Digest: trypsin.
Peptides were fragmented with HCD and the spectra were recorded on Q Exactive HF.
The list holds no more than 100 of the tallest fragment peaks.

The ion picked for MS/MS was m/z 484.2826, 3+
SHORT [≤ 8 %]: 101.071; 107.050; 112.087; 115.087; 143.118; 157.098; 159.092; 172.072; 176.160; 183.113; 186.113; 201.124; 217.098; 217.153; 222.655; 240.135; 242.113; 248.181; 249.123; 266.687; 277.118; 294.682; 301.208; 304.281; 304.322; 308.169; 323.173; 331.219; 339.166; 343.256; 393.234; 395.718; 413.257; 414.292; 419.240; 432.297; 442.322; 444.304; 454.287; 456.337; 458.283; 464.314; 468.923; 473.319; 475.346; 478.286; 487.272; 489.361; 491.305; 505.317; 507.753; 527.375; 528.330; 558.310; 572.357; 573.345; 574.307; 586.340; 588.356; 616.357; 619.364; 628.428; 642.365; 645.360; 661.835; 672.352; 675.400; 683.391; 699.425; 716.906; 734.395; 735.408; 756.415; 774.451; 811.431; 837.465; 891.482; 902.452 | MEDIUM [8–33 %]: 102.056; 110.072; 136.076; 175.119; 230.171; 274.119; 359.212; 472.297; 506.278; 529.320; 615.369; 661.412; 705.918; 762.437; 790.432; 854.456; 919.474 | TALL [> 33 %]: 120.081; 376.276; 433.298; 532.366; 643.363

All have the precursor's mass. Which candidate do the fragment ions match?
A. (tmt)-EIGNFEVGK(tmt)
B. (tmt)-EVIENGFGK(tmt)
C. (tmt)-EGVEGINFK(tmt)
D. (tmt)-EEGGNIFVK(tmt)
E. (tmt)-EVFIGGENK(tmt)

Select A ((tmt)-EIGNFEVGK(tmt)).

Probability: 0.99
Peak identities: 376.276 = y1 +K(tmt), 433.298 = y2 +G, 217.153 = y2 2+, 532.366 = y3 +V, 266.687 = y3 2+, 661.412 = y4 +E, 359.212 = b1 +(tmt)-E, 472.297 = b2 +I, 529.320 = b3 +G, 643.363 = b4 +N, 790.432 = b5 +F, 919.474 = b6 +E, 454.287 = b2-H2O, 902.452 = b6-NH3, 331.219 = a1, 444.304 = a2, 615.369 = a4, 762.437 = a5, 891.482 = a6, 157.098 = int. VG, 172.072 = int. GN, 249.123 = int. FE-CO, 277.118 = int. FE, 102.056 = immonium E, 120.081 = immonium F, 230.171 = tag ion